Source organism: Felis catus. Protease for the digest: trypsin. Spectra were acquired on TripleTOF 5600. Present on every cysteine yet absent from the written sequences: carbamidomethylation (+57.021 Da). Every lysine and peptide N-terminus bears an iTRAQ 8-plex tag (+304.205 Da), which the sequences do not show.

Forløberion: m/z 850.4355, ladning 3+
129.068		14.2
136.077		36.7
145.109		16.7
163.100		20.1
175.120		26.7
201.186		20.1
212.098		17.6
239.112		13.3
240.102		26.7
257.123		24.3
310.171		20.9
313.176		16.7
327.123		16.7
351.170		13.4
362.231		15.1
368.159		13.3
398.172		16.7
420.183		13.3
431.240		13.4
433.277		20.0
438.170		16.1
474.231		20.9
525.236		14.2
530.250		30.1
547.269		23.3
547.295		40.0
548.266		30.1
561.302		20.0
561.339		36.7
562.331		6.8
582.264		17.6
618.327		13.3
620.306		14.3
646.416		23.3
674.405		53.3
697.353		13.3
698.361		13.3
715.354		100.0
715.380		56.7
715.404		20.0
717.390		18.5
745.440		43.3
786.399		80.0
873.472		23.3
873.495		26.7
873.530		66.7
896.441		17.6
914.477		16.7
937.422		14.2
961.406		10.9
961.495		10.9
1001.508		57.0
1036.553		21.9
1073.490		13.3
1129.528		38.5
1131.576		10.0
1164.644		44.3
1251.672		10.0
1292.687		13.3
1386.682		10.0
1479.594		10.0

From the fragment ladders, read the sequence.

Charge 3+ and m/z 850.4355 put the neutral mass of the precursor at 2548.285 Da.

y ions: C-terminus first, starting mass water plus a proton (19.018):
y1 175.120: +156.102 = R
y ion 547.295: +372.175 = possibly W + W
y ion 618.327: +71.032 = A
y ion 715.380: +97.053 = P
y ion 786.399: +71.019 = A
y ion 914.477: +128.078 = Q
y ion 1001.508: +87.031 = S
What is left from the last y ion to MH+: 1547.78 = residues not identified by this step

From the N-terminus, the b series, with one proton (1.007) as its origin:
b1 433.277: +432.270 = Q with the terminal +304.21
b2 561.339: +128.062 = Q
b3 674.405: +113.066 = L/I
b4 745.440: +71.035 = A
b5 873.495: +128.055 = Q
b6 1036.553: +163.058 = Y
b8 1292.687: +256.134 = possibly Q + Q

Joining the ladders at b 1292.687 and y 1001.508: 256.10 = possibly Q + Q

Combined: QQLAQY[256.134][256.10]SQAPA[372.175]R. These steps give only the mass of each gap. L = Leu or Ile.

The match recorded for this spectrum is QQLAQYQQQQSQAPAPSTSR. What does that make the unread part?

256.134 = QQ (calculated 256.117)
256.10 = QQ (calculated 256.117)
372.175 = PSTS (calculated 372.164)
The whole peptide comes to 2548.294 Da, against 2548.285 measured.

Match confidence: firm, 99%
Interpreted peaks: {"786.399": "y8", "1001.508": "y10", "715.380": "y7", "674.405": "b3", "1164.644": "b7", "745.440": "b4", "547.295": "y5", "561.339": "b2", "136.077": "immonium Y", "530.250": "y5-NH3", "175.120": "y1", "873.495": "b5", "646.416": "a3", "1036.553": "b6", "433.277": "b1", "896.441": "y9-H2O", "914.477": "y9", "620.306": "y12-H2O(2+)", "618.327": "y6", "697.353": "y7-H2O", "698.361": "y7-NH3", "1292.687": "b8"}